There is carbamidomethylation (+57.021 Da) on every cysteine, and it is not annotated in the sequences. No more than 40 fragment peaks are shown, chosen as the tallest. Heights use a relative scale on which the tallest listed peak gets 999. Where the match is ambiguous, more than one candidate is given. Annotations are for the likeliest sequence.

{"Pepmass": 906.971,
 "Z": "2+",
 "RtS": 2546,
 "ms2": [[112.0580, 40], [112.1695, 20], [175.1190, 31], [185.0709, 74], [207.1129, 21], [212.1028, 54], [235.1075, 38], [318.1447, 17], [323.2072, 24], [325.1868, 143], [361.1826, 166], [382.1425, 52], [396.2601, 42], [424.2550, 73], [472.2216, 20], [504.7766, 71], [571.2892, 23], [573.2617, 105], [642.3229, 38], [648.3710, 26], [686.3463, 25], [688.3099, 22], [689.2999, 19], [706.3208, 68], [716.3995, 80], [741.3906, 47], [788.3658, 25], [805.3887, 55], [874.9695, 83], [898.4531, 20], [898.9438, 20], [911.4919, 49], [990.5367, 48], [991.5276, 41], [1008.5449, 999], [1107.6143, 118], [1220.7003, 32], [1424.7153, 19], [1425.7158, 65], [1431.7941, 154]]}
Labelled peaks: 1008.5449 y9, 361.1826 y3, 1431.7941 y13, 325.1868 int PNL, 1107.6143 y10, 573.2617 y5, 874.9695 precursor-CH4SO^2, 716.3995 y13^2, 424.2550 int PNLV, 504.7766 y9^2, 706.3208 b6, 805.3887 b7, 212.1028 int PN, 382.1425 b3, 911.4919 y8, 990.5367 y9-H2O, 741.3906 b7-CH4SO, 991.5276 y9-NH3, 642.3229 b6-CH4SO, 235.1075 b2, 1220.7003 y11, 175.1190 y1, 648.3710 int PPKIPD, 788.3658 b7-NH3, 686.3463 y6, 323.2072 int PPK, 688.3099 b6-H2O, 207.1129 a2, 472.2216 int M[+15.9949]PNL, 898.4531 precursor-NH3^2, 689.2999 b6-NH3, 318.1447 b3-CH4SO
Sequence: SFM[+15.9949]PNLVPPKIPDGER, 99%
PTMs: oxidation on M3
Theoretical neutral mass: 1811.9240 Da
Backbone bonds with an ion: 10 of 15
Organism: Homo sapiens
Measured neutral mass: 1811.927 Da
Stretches of unproven order: S1-F2, P4-N5, P9-K10, P12-D13, G14-E15

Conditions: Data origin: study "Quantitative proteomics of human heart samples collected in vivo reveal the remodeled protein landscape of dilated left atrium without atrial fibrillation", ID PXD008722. The sample analysed here came from Homo sapiens. Recorded for this sample: material: right atrium biopsy; clinical group: mitral valve regurgitation; fraction: 5. Protease used: trypsin. The peptide ions were fragmented by HCD; the mass spectrometer was Q Exactive.